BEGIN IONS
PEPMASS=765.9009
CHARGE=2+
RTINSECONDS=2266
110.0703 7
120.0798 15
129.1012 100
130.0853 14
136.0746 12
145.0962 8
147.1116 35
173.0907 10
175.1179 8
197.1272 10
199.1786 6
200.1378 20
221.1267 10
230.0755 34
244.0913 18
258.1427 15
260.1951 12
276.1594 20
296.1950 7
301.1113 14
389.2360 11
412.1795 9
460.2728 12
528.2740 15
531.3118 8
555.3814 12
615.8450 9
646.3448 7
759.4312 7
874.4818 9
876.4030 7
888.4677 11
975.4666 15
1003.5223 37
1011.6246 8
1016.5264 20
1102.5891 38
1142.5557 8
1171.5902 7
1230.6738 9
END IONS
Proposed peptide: DNAKVEETLAALEK - secure, 99%
Error: -4.2 ppm
Intensity explained: 63%
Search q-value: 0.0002
Observed mass: 1529.787 Da
Stretches of unproven order: D1-N2, E7-L9, L12-E13
Peak assignments: 147.1116 [y1+ +K]; 389.2360 [y3+ +LE]; 460.2728 [y4+ +A]; 531.3118 [y5+ +A]; 874.4818 [y8+ +ETL]; 1003.5223 [y9+ +E]; 1102.5891 [y10+ +V]; 1230.6738 [y11+ +K]; 615.8450 [y11++]; 230.0755 [b2+ +DN]; 301.1113 [b3+ +A]; 528.2740 [b5+ +KV]; 1142.5557 [b11+]; 129.1012 [y1-H2O+]; 130.0853 [y1-NH3+]; 258.1427 [y2-H2O+]; 412.1795 [b4-NH3+]; 200.1378 [int AK]
Likely also present: TAENVQEITEALGR/2 at m/z 765.89, with 173.0907 [b2+]; 175.1179 [y1+]; 646.3448 [y6+]; 759.4312 [y7+]; 888.4677 [y8+]; 1016.5264 [y9+]

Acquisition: Experimental condition: organism: human gut metagenome; material: feces (ex vivo cultured gut microbiota). Proteolysis was carried out with trypsin. The instrument in this experiment was Orbitrap Exploris 480; ions were fragmented by HCD.